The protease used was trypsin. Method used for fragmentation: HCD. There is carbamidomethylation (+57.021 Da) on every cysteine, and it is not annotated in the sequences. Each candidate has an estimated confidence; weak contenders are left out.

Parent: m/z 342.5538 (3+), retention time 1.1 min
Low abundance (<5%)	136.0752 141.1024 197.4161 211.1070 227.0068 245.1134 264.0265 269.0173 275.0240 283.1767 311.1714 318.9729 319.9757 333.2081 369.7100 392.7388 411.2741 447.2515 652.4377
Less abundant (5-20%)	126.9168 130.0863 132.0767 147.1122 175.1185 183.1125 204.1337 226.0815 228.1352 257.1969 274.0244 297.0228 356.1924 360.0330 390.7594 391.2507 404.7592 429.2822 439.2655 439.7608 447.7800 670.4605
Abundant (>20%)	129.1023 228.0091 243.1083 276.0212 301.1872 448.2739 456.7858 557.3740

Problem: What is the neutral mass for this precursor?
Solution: 1024.640 Da, obtained as 3 × (m/z − 1.00728).

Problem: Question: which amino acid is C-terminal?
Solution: It is lysine (K).

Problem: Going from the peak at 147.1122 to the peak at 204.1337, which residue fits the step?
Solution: The match is glycine (G): gap 57.0215, residue mass 57.0215.

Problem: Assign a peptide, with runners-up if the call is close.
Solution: INQIKKPGK
P(correct): 99%

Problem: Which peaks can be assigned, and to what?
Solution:
ion	m/z
y1-18	129.10
y8(2+)	456.79
y3	301.19
y8-17(2+)	448.27
y5	557.37
y6	670.46
y1	147.11
y7-17(2+)	391.25
b3	356.19
y4	429.28
y1-17	130.09
y2	204.13
b2	228.14
b2-17	211.11
y4-18	411.27
y3-18	283.18